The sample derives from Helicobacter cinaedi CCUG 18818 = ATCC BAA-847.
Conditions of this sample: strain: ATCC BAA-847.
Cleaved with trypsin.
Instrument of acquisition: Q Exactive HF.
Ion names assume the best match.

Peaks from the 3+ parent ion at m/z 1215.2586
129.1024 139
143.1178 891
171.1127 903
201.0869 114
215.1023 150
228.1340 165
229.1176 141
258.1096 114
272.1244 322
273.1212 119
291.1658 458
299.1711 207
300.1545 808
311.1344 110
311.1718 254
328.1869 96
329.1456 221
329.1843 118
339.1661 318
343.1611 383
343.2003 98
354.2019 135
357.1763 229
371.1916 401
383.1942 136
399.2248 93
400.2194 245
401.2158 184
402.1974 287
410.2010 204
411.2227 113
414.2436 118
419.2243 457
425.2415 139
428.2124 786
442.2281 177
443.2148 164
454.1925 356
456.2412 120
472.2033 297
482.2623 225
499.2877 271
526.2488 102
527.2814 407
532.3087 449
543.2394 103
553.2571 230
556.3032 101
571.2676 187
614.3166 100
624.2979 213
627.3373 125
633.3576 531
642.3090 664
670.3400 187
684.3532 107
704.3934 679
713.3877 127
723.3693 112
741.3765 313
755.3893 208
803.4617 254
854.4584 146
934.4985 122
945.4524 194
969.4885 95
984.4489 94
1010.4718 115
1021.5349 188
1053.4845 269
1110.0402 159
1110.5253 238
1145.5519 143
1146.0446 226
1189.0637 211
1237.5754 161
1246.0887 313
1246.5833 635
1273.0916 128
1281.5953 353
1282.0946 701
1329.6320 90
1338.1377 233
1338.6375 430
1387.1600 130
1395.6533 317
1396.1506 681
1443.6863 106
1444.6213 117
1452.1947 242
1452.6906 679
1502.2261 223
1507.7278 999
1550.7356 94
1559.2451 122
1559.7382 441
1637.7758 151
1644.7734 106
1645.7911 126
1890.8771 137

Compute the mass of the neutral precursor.
3642.754 Da [(m/z − 1.00728) × 3].

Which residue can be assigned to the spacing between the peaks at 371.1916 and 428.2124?
Peak-to-peak difference 57.0208; matches glycine (G), residue mass 57.0215.

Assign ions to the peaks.
y3 (291.1658), y4 (419.2243), y5 (532.3087), y6 (633.3576), y7 (704.3934), y8 (803.4617), y9 (934.4985), y10 (1021.5349), y14 (1507.7278), y15 (1644.7734), y18++ (945.4524), y20++ (1053.4845), y22++ (1145.5519), y23++ (1189.0637), y24++ (1246.0887), y25++ (1281.5953), y26++ (1338.1377), y27++ (1395.6533), y28++ (1452.1947), y30++ (1559.2451), b2 (171.1127), b3 (300.1545), b4 (371.1916), b5 (428.2124), b6 (527.2814), b7 (642.3090), b8 (741.3765), b9 (854.4584), b10 (969.4885), y1-H2O (129.1024), y4-H2O (401.2158), y4-NH3 (402.1974), y24-NH3++ (1237.5754), y25-NH3++ (1273.0916), y26-NH3++ (1329.6320), y28-NH3++ (1443.6863), y30-NH3++ (1550.7356), b5-H2O (410.2010), b7-H2O (624.2979), b8-H2O (723.3693), a2 (143.1178), a4 (343.2003), a5 (400.2194), a6 (499.2877), a7 (614.3166), internal EA (201.0869), internal VD (215.1023), internal AGV (228.1340), internal VE (229.1176), internal EAG (258.1096), internal GVD (272.1244), internal ANS (273.1212), internal LAN (299.1711), internal DVL (328.1869), internal AGVD (343.1611), internal VEAG (357.1763), internal DVLD (443.2148), y22++ isotope (1146.0446), y24++ isotope (1246.5833), y25++ isotope (1282.0946), y26++ isotope (1338.6375), y27++ isotope (1396.1506), y28++ isotope (1452.6906), y30++ isotope (1559.7382)

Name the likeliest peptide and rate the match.
#1 AVEAGVDVLDLANSALSEGTSHPC(cam)TQSMVATLQGSK - 0.99

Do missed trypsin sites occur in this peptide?
Missed sites: 0.

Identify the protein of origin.
Pyruvate carboxylase subunit B (pycB, A0AAI8MM39), residues 216 to 251 (other genes whose proteins hold it: 1).

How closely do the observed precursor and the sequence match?
With a calculated m/z of 1215.2575, the error comes to +0.9 ppm.

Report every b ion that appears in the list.
b2, b3, b4, b5, b6, b7, b8, b9 and b10.